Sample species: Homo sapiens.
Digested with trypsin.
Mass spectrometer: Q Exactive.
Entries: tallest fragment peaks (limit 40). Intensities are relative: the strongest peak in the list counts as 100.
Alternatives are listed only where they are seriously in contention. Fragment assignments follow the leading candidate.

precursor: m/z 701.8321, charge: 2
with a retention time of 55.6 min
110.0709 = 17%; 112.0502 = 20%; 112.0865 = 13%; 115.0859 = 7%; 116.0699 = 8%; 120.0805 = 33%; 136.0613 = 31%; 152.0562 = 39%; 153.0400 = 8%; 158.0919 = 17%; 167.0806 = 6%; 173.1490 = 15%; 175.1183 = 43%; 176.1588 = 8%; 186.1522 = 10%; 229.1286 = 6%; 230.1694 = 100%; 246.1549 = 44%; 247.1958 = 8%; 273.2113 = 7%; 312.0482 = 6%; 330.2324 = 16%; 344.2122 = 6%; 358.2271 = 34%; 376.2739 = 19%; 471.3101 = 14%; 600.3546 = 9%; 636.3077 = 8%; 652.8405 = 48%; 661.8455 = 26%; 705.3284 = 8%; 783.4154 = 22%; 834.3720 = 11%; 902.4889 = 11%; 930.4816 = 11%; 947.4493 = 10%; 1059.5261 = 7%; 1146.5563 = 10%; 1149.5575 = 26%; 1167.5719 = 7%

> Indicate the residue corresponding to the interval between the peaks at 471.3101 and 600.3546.
A residue mass of 129.0426, that of glutamate (E), matches the observed gap of 129.0445.

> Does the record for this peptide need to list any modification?
Yes. The peptide carries the following: a TMT 6/10/11-plex tag on the N-terminus and phosphorylation on S4.

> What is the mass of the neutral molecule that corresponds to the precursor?
First m/z − 1.00728, then × 2: 1401.650 Da.

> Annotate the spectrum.
175.1183 [y1], 246.1549 [y2], 636.3077 [y6], 358.2271 [b1], 471.3101 [b2], 600.3546 [b3], 158.0919 [y1-NH3], 229.1286 [y2-NH3], 705.3284 [y7-H3PO4], 834.3720 [y8-H3PO4], 947.4493 [y9-H3PO4], 783.4154 [b6-H3PO4], 930.4816 [b7-H3PO4], 1059.5261 [b8-H3PO4], 330.2324 [a1], 652.8405 [precursor-H3PO4 2+], 112.0865 [imm R-NH3], 120.0805 [imm F], 230.1694 [tag ion]

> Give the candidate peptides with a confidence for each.
[TMT6plex]-QLES[Phospho]GGFEAR [almost certain]

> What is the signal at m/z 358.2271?
Ion: b1. m/z: 358.2271. Corresponds to the first residue (Q), charge 1+.

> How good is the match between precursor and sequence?
The theoretical value, m/z 701.8319, yields a relative error of +0.3 ppm.